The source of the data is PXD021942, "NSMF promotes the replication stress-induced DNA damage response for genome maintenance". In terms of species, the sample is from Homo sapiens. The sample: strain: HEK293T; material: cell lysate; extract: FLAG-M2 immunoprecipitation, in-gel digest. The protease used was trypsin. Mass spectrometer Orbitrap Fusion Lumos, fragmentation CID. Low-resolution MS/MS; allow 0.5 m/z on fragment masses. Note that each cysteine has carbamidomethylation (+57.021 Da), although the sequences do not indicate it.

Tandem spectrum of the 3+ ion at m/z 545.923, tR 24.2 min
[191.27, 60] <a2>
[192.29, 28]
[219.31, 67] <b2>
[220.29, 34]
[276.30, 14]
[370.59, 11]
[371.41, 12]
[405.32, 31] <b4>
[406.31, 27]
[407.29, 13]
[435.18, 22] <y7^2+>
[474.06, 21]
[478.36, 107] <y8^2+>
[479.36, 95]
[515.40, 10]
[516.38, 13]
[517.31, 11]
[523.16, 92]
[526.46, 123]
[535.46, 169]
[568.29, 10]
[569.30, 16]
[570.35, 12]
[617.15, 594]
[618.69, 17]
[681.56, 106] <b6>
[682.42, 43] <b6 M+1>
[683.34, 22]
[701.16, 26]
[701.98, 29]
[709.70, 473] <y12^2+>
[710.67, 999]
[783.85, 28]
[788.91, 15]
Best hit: AFGEYLSQSHPEN[Deamidated]R (prob. 55%) / AFGEYLSQ[Deamidated]SHPENR (prob. 15%) / AFGEYLSQSHPENR selected as M+1 (prob. 15%)
Source protein: NMDA receptor synaptonuclear signaling and neuronal migration factor (NSMF, Q6X4W1)
Location: 28-41
Species: Homo sapiens